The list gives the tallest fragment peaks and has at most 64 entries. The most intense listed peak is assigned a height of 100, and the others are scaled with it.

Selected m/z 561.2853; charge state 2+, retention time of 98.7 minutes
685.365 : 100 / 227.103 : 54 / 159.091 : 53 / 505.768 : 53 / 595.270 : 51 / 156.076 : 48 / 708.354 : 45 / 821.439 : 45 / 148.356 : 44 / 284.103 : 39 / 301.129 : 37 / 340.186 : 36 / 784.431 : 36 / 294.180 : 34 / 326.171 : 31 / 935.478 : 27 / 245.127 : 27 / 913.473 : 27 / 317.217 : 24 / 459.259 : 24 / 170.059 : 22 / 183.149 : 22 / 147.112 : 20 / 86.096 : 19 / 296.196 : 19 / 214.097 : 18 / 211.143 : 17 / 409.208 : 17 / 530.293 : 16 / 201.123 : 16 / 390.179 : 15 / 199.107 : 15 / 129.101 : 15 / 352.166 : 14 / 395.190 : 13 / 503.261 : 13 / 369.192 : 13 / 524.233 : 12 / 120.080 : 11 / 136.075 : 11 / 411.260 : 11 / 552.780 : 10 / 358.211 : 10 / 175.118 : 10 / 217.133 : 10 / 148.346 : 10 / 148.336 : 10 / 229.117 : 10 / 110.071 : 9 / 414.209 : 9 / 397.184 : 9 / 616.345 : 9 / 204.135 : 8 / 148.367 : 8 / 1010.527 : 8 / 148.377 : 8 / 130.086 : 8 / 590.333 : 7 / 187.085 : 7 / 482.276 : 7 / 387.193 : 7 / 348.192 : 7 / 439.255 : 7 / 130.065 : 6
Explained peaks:
147.112 → y1
294.180 → y2
409.208 → y3
524.233 → y4
595.270 → y5
708.354 → y6
821.439 → y7
935.478 → y8
301.129 → b2
414.209 → b3
129.101 → y1-H2O
130.086 → y1-NH3
284.103 → b2-NH3
397.184 → b3-NH3
86.096 → immonium L/I
120.080 → immonium F
159.091 → immonium W
Peptide candidates:
1) WNLLADDFK (99%)
Calculated monoisotopic mass: 1120.5553 Da | Intensity explained: 33% | Stretches of unproven order: none

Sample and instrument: The sample: organism: Saccharomyces cerevisiae. The digestion used trypsin. Peptides were fragmented with HCD.